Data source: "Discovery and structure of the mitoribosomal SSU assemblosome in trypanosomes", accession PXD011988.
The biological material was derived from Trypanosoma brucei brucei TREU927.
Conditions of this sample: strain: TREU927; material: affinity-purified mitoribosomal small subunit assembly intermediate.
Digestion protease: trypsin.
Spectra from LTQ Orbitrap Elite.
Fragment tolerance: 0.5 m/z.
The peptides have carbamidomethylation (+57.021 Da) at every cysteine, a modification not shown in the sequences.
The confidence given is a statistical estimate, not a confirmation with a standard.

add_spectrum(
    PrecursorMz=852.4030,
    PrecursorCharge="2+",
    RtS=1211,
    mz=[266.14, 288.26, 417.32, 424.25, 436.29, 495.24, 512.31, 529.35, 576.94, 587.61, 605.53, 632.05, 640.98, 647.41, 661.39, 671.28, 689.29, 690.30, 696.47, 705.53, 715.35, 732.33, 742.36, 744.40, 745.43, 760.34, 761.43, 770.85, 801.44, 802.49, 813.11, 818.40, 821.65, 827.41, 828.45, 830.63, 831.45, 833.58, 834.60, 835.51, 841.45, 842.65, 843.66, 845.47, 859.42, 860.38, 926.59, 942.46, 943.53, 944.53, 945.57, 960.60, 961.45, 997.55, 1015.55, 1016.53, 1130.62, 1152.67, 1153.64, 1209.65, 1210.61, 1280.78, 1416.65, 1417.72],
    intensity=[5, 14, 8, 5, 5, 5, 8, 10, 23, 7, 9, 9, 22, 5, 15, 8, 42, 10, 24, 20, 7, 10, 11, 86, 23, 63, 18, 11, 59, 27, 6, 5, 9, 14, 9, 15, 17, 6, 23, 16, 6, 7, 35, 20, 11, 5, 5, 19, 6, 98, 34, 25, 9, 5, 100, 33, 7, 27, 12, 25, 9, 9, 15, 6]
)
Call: YMEAGHAVTPTEELR
ID confidence: almost certain
Could also be: none
Modifications: none; Explained intensity: 83%; Bonds covered: 12 of 14
Labelled peaks: [(288.26, "y2+"), (417.32, "y3+"), (424.25, "b3+"), (495.24, "b4+"), (529.35, "y4-NH3+ or b10++"), (576.94, "y10++"), (605.53, "y11++"), (632.05, "y12-H2O++"), (640.98, "y12++"), (647.41, "y5+"), (661.39, "a6+"), (671.28, "b6-H2O+"), (689.29, "b6+"), (690.30, "b6+ iso1"), (696.47, "y13-H2O++"), (705.53, "y13++"), (732.33, "a7+"), (742.36, "b7-H2O+"), (744.40, "y6+"), (745.43, "y6+ iso1"), (760.34, "b7+"), (761.43, "b7+ iso1"), (770.85, "y14++"), (827.41, "y7-H2O+"), (831.45, "a8+"), (841.45, "b8-H2O+"), (843.66, "precursor-H2O++"), (845.47, "y7+"), (859.42, "b8+"), (860.38, "b8+ iso1"), (926.59, "y8-H2O+"), (942.46, "b9-H2O+"), (943.53, "b9-H2O+ iso1"), (944.53, "y8+"), (945.57, "y8+ iso1"), (960.60, "b9+"), (961.45, "b9+ iso1"), (997.55, "y9-H2O+"), (1015.55, "y9+"), (1016.53, "y9+ iso1"), (1130.62, "a11+"), (1152.67, "y10+"), (1153.64, "y10+ iso1"), (1209.65, "y11+"), (1210.61, "y11+ iso1"), (1280.78, "y12+"), (1416.65, "b13+"), (1417.72, "b13+ iso1")]